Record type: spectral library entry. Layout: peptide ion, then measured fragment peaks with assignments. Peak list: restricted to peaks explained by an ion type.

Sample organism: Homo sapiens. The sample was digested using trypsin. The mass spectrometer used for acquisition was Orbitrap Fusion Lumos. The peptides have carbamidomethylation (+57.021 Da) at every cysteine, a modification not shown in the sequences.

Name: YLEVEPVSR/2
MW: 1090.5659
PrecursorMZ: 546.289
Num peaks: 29
136.0753 51 immonium Y
169.1330 1 PV-CO internal
175.1184 4 y1
197.1285 1 PV internal
201.1231 3 EV-CO internal
211.1069 2 EV-H2O internal
215.1385 4 LE-CO internal
229.1181 2 EV internal
229.6394 3 y4 2+
243.1340 6 LE internal
249.1595 75 a2
262.1510 3 y2
277.1545 29 b2
340.1506 1 EVE-H2O internal
342.2025 2 LEV internal
358.1596 1 EVE internal
378.2009 1 a3
388.1853 1 b3-H2O
406.1973 14 b3
441.2462 5 y4-NH3
458.2723 40 y4
477.2713 1 a4
505.2657 2 b4
569.3040 3 y5-H2O
587.3149 28 y5
686.3826 43 y6
797.4136 10 y7-H2O
815.4245 100 y7
928.5078 12 y8
Match confidence: 99%